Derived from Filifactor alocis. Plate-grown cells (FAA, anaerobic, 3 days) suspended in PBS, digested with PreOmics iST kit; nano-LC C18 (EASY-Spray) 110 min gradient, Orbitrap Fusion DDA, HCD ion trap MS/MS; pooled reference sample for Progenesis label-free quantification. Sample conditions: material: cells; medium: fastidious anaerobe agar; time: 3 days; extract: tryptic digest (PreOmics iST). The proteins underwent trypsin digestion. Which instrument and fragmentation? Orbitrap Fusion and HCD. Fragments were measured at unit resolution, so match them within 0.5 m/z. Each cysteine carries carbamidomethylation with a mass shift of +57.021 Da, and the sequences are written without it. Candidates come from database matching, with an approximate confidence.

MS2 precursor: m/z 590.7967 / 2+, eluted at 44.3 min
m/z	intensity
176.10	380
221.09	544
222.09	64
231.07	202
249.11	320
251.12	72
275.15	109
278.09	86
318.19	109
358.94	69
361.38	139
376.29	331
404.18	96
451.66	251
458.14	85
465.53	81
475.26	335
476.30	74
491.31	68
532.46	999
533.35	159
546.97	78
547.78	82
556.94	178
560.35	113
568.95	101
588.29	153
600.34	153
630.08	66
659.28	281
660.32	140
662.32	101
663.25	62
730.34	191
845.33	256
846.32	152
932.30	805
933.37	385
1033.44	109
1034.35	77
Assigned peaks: y3 +AGK 275.15; y4 +E 404.18; y5 +A 475.26; y6 +I 588.29; y7 +A 659.28; y8 +A 730.34; y9 +N(+0.98) 845.33; y10 +S 932.30; y11 +T 1033.44; b2 +FT 249.11; y5-NH3 458.14; b2-H2O 231.07; b3-H2O 318.19; a2 221.09; y5 iso1 476.30; y7 iso1 660.32; y9 iso1 846.32; y10 iso1 933.37
Suggested sequence: FTSN(+0.98)AAIAEAGK, 0.99
Chemical formula: C51H81N13O19 | Theoretical neutral mass: 1179.5772 Da | Precursor mass error: +1.4 ppm | Matched intensity: 54% | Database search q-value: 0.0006 | From protein: Acetylornithine aminotransferase (argD, D6GTY0) | Protein's organism: Filifactor alocis | Order not fixed by the main ion series: A10-K12